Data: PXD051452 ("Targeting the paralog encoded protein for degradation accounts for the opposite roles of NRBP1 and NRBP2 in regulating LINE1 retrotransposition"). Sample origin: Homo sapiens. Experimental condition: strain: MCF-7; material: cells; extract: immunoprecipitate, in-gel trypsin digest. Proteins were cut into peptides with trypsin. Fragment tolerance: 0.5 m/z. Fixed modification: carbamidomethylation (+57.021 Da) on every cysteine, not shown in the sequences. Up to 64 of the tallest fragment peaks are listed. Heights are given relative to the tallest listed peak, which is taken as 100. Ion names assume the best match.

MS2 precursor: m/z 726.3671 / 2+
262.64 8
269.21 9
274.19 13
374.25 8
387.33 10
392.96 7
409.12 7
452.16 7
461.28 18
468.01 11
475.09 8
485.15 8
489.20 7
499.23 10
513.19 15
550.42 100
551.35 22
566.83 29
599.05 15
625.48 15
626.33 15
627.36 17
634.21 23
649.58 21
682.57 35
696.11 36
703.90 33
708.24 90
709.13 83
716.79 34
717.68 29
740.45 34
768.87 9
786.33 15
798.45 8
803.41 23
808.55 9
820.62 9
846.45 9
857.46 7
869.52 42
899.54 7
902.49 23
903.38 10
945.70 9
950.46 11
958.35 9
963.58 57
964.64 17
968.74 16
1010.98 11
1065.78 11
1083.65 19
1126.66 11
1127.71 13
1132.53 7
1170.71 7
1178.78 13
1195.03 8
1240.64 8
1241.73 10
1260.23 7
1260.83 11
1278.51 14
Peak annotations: {"274.19": "y2", "387.33": "y3", "461.28": "a4", "489.20": "b4", "550.42": "y4", "551.35": "y4 M+1", "649.58": "y5", "786.33": "b7-NH3", "803.41": "b7", "902.49": "b8", "903.38": "b8 M+1", "963.58": "y8", "964.64": "y8 M+1", "1126.66": "y9", "1240.64": "y10"}
Assignment: (+26)-ANNYNEAVYLVR (prob. 0.80)
Precursor neutral mass: 1450.720 Da